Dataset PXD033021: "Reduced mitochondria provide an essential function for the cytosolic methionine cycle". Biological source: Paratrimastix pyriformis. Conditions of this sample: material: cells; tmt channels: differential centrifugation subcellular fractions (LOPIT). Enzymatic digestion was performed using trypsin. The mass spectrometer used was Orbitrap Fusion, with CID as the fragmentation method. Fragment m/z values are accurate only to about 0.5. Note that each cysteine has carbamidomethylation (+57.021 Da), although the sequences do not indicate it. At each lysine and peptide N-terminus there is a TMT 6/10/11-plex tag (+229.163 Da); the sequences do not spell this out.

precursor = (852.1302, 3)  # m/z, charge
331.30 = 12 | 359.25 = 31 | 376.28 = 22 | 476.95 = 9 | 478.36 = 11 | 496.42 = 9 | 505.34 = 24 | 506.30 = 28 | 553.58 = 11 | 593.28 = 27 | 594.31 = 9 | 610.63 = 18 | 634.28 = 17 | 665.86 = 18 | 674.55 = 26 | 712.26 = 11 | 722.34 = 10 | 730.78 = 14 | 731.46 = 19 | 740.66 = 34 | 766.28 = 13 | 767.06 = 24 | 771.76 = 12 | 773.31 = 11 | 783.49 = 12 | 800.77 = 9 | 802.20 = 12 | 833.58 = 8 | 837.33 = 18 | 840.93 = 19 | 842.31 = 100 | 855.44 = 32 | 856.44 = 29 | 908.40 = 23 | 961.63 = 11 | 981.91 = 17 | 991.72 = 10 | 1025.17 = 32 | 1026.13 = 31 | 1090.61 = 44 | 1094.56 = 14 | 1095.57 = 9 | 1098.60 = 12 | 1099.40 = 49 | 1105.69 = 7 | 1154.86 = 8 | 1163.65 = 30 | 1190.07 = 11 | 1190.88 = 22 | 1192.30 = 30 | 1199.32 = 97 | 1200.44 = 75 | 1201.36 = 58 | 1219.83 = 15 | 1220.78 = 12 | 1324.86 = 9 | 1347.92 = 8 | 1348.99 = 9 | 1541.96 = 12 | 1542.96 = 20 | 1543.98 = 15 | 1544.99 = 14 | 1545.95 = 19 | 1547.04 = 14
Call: EFSFDPAALQNNKEEK 99%
Mods: only the fixed ones; Monoisotopic mass: 2553.3684 Da; Mass error: +0.2 ppm; Matched intensity: 35%; Bond coverage: 14 of 15; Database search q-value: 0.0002; Taxon: Paratrimastix pyriformis; Measured neutral mass: 2553.369 Da
Assigned peaks:
ion	m/z
y14^2	1025.17
b5	855.44
b1	359.25
b2	506.30
b3	593.28
y7^2	674.55
y2	505.34
y12^2	908.40
y1	376.28
y6^2	610.63
b5-H2O	837.33
y13^2	981.91
y3	634.28
y6	1219.83
b8	1094.56
y15^2	1098.60
a1	331.30
y6 iso1	1220.78
y10^2	802.20
a2	478.36
y5^2	553.58
b4-H2O	722.34
y4	991.72
b6^2	476.95
b3 iso1	594.31
b8 iso1	1095.57
y4^2	496.42
y7	1347.92
y5	1105.69